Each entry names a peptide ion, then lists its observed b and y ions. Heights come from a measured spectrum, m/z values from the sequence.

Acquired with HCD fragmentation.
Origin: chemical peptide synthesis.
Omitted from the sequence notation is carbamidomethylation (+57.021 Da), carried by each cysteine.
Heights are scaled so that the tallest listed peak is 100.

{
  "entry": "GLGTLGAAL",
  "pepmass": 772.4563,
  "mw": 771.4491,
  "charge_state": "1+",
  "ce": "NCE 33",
  "data": [[132.102, 5, "y1"], [171.113, 44, "b2"], [203.139, 34, "y2"], [228.134, 29, "b3"], [274.176, 6, "y3"], [329.182, 100, "b4"], [331.198, 12, "y4"], [442.266, 18, "b5"], [444.282, 24, "y5"], [499.287, 8, "b6"], [545.329, 4, "y6"], [570.325, 21, "b7"], [641.362, 17, "b8"]]
}

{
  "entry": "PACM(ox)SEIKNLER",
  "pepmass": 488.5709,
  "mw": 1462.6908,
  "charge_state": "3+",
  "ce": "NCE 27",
  "data": [[169.097, 21, "b2"], [175.119, 39, "y1"], [304.162, 8, "y2"], [329.128, 8, "b3"], [330.195, 15, "y5 2+"], [386.737, 41, "y6 2+"], [417.246, 13, "y3"], [476.163, 7, "b4"], [494.775, 5, "y8 2+"], [531.289, 61, "y4"], [568.292, 13, "y9 2+"], [648.308, 77, "y10 2+"], [659.383, 29, "y5"], [683.826, 100, "y11 2+"], [692.238, 26, "b6"], [772.468, 5, "y6"], [805.322, 15, "b7"], [988.542, 8, "y8"]]
}

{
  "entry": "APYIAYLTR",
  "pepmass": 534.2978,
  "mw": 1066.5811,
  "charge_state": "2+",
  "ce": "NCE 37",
  "data": [[169.097, 51, "b2"], [175.119, 19, "y1"], [276.167, 7, "y2"], [332.160, 24, "b3"], [389.251, 10, "y3"], [445.245, 6, "b4"], [450.253, 1, "y7 2+"], [498.779, 4, "y8 2+"], [516.282, 1, "b5"], [552.314, 31, "y4"], [623.351, 100, "y5"], [679.345, 1, "b6"], [736.435, 76, "y6"], [899.499, 62, "y7"], [996.551, 5, "y8"]]
}